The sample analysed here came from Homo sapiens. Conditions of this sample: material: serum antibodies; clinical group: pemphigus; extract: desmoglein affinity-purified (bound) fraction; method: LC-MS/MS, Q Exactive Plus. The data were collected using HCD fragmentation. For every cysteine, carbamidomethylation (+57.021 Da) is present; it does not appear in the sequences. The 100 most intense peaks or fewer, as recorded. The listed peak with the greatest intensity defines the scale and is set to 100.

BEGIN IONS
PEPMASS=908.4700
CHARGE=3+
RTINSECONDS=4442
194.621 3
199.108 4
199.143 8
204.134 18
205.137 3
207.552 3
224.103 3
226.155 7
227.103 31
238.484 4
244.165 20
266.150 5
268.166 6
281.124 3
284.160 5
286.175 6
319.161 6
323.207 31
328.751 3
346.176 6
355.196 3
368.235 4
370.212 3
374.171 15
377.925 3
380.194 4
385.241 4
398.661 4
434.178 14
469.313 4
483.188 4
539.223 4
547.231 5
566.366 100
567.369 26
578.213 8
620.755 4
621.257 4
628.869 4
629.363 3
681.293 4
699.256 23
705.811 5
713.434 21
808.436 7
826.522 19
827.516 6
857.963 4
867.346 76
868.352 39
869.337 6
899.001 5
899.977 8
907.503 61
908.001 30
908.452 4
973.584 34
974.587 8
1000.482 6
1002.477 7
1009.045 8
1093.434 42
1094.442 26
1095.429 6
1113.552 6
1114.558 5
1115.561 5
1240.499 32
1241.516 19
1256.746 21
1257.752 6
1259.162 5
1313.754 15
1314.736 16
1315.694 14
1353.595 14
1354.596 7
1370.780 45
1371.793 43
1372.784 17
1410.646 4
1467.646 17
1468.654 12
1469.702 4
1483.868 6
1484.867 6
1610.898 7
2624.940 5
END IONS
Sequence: PPCPSCPAPEFLGGPSVFLFPPKPK
Estimated confidence: 0.90
Modifications: only the fixed ones
Precursor error: +8.5 ppm
Cleavages seen: 14 of 24
Source protein: Immunoglobulin heavy constant gamma 4 (IGHG4, P01861)
Protein positions: 104-128
Taxon: Homo sapiens
Precursor neutral mass: 2722.388 Da
Order not fixed by the main ion series: P1-S5, P7-A8, P9-E10, P15-V17, P22-K23, P24-K25
Annotation: internal PE-CO (199.11), y2-H2O (226.16), internal PE (227.10), y2 (244.17), internal PAP (266.15), internal PSV (284.16), internal PPK (323.21), internal PEF (374.17), b4-H2O (434.18), y4 (469.31), b5 (539.22), y5 (566.37), y5 isotope (567.37), y11++ (628.87), b6 (699.26), y6 (713.43), y7 (826.52), b8 (867.35), b8 isotope (868.35), y8 (973.58), y8 isotope (974.59), b10 (1093.43), b10 isotope (1094.44), b11 (1240.50), y11 (1256.75), y11 isotope (1257.75), y12 (1313.75), b12 (1353.60), b12 isotope (1354.60), y13 (1370.78), y13 isotope (1371.79), b14 (1467.65), b14 isotope (1468.65), y14 (1483.87), y14 isotope (1484.87)